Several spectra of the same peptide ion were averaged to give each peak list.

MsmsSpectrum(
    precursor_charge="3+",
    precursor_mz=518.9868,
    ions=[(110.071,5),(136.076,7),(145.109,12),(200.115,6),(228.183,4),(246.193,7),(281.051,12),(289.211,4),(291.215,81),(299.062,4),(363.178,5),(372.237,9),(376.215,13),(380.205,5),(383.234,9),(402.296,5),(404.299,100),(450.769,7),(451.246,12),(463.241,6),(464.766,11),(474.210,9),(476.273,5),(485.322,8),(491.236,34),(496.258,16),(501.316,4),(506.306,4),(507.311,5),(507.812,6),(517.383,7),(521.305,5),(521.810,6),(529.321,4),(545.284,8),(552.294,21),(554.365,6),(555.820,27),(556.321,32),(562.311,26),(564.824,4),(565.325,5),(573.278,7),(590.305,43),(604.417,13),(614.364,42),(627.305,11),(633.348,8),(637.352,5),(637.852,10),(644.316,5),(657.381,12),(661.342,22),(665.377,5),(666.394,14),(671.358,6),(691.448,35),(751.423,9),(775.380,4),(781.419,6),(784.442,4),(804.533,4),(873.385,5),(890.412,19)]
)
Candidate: [iTRAQ4plex]-VQIEHISSLIK[iTRAQ4plex]
Probability correct: 99%
Mods: an iTRAQ 4-plex tag on the N-terminus and an iTRAQ 4-plex tag on K11
Bonds covered: 9 of 10
Peaks accounted for:
m/z 110.071: immonium H
m/z 145.109: whole tag
m/z 291.215: y1
m/z 372.237: b2
m/z 376.215: b5^2+
m/z 404.299: y2
m/z 476.273: b7^2+
m/z 485.322: b3
m/z 517.383: y3
m/z 604.417: y4
m/z 614.364: b4
m/z 691.448: y5
m/z 751.423: b5
m/z 804.533: y6

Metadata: Sample source (organism): Plasmodium falciparum. Which fragmentation method? HCD.